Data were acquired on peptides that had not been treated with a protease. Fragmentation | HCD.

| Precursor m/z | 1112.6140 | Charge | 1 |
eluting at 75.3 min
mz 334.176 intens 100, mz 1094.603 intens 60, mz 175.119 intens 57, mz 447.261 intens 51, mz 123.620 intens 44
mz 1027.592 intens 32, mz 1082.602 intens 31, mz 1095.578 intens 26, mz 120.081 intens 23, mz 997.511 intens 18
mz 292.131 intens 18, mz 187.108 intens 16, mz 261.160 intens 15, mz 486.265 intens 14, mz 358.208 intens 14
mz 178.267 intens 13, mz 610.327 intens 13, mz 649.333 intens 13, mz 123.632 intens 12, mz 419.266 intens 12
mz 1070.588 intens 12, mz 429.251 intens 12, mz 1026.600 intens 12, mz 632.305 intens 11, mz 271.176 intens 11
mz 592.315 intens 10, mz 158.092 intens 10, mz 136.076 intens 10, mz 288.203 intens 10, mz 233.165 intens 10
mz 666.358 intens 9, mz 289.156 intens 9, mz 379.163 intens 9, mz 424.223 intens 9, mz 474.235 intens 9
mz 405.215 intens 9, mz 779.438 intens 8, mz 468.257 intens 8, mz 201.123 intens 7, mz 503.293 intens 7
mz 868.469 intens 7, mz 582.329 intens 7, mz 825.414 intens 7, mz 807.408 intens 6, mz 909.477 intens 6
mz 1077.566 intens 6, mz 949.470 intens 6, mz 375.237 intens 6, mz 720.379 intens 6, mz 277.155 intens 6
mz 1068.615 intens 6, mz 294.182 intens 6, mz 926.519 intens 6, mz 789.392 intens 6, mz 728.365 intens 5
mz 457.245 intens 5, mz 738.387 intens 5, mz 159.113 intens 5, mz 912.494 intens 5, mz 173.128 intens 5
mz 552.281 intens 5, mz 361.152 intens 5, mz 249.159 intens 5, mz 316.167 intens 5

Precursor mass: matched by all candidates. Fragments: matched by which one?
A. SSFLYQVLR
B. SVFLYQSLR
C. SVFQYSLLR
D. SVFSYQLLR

(B)
Matched b and y ions stand at 3 for A, 13 for B, 7 for C and 7 for D.

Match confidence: very strong, 99%
Fragment matches: [(120.081, "imm. F"), (136.076, "imm. Y"), (159.113, "a2"), (173.128, "internal SL-CO"), (175.119, "y1"), (187.108, "b2"), (201.123, "internal SL"), (233.165, "internal FL-CO"), (249.159, "internal LY-CO"), (261.160, "internal FL"), (277.155, "internal LY"), (288.203, "y2"), (292.131, "internal YQ"), (334.176, "b3"), (361.152, "internal YQS-H2O"), (375.237, "y3"), (379.163, "internal YQS"), (405.215, "internal LYQ"), (419.266, "a4"), (424.223, "internal FLY"), (429.251, "b4-H2O"), (447.261, "b4"), (486.265, "y4-NH3"), (503.293, "y4"), (552.281, "internal FLYQ"), (582.329, "a5"), (592.315, "b5-H2O"), (610.327, "b5"), (649.333, "y5-NH3"), (666.358, "y5"), (720.379, "b6-H2O"), (738.387, "b6"), (779.438, "y6"), (807.408, "b7-H2O"), (825.414, "b7"), (909.477, "y7-NH3"), (926.519, "y7"), (1094.603, "p-H2O"), (1095.578, "p-NH3")]